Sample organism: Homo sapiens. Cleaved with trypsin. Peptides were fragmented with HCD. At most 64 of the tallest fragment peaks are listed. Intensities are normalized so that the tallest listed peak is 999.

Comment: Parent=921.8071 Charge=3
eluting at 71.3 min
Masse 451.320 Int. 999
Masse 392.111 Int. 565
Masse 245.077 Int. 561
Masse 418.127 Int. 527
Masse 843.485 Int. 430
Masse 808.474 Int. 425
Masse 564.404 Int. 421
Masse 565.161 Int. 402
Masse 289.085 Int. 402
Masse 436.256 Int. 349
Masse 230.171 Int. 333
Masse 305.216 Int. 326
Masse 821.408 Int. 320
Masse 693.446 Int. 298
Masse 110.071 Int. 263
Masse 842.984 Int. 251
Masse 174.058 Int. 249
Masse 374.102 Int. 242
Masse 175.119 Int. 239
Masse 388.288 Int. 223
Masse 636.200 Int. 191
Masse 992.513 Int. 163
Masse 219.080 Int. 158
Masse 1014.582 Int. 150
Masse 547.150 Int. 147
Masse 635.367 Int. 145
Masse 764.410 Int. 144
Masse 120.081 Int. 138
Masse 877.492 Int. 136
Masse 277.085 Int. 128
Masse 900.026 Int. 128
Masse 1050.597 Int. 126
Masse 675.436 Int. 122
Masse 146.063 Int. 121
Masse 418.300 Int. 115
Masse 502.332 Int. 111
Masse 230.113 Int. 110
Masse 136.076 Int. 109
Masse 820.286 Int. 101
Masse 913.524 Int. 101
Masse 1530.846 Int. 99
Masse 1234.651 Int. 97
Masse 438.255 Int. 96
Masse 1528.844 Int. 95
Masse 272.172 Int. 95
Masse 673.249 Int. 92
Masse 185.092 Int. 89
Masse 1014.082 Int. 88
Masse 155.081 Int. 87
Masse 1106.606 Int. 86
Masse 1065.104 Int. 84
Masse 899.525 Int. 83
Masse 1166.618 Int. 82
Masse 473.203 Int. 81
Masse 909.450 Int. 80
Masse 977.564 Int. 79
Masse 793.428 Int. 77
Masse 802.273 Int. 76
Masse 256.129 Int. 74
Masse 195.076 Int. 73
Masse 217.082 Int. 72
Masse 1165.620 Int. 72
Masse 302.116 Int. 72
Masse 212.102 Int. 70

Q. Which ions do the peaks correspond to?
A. 451.320 = y1 +K[+304.2071] | 564.404 = y2 +L | 693.446 = y3 +E | 808.474 = y4 +D | 1050.597 = y6 +EL | 1165.620 = y7 +D | 842.984 = y9²⁺ +SK[+304.2071] | 899.525 = y10²⁺ +I | 1014.082 = y12²⁺ +TQ | 174.058 = b1 +[+42.0106]-M | 289.085 = b2 +D | 418.127 = b3 +E | 565.161 = b4 +M[+15.9949] | 636.200 = b5 +A | 675.436 = y3-H2O | 547.150 = b4-H2O | 673.249 = b6-CH4SO | 820.286 = b7-H2O | 146.063 = a1 | 212.102 = internal-TQ-H2O | 217.082 = internal-DE-CO | 219.080 = internal-M[+15.9949]A | 230.113 = internal-TQ | 245.077 = internal-DE | 277.085 = internal-EM[+15.9949] | 374.102 = internal-DEM[+15.9949]-H2O | 392.111 = internal-DEM[+15.9949] | 635.367 = internal-SK[+304.2071]D | 764.410 = internal-SK[+304.2071]DE | 305.216 = cleaved tag | 843.485 = y9²⁺ isotope | 900.026 = y10²⁺ isotope | 1014.582 = y12²⁺ isotope | 1166.618 = y7 isotope

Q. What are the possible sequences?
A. [+42.0106]-MDEM[+15.9949]ATTQISK[+304.2071]DELDELK[+304.2071]
Conf.: 0.99

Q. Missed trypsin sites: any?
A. 1 (after K11).

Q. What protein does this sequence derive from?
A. Plastin-3 (PLS3, P13797), residues 1 to 18.

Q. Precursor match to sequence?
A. The computed m/z is 921.8023; the error is therefore +5.2 ppm.

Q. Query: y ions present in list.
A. y1, y2, y3, y4, y6, y7, y9, y10 and y12.